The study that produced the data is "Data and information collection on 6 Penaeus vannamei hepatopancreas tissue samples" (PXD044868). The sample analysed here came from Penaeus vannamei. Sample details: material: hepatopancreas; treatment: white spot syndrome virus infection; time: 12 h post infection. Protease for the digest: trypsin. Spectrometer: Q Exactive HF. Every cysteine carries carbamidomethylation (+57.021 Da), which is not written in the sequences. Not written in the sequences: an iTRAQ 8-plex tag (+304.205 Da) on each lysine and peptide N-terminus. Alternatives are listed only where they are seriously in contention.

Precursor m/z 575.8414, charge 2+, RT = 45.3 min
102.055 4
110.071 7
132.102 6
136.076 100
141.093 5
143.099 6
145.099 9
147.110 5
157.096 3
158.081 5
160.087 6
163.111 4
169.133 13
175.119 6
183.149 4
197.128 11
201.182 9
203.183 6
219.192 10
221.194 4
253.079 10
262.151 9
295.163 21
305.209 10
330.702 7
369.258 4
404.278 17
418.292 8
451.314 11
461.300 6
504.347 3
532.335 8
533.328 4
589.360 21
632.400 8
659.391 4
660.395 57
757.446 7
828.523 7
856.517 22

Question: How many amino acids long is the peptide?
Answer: 9 residues in total.

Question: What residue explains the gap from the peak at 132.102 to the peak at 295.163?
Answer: Subtraction gives 163.061, which matches the residue mass of tyrosine (Y) (163.063).

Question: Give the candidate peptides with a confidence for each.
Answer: VGAGAPVYL 99%

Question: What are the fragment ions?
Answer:
132.102 y1
136.076 imm. Y
169.133 int PV-28
197.128 int PV
295.163 y2
305.209 tag ion
404.278 b1
461.300 b2
504.347 a3
532.335 b3
589.360 b4
632.400 a5
660.395 b5
757.446 b6
828.523 a7
856.517 b7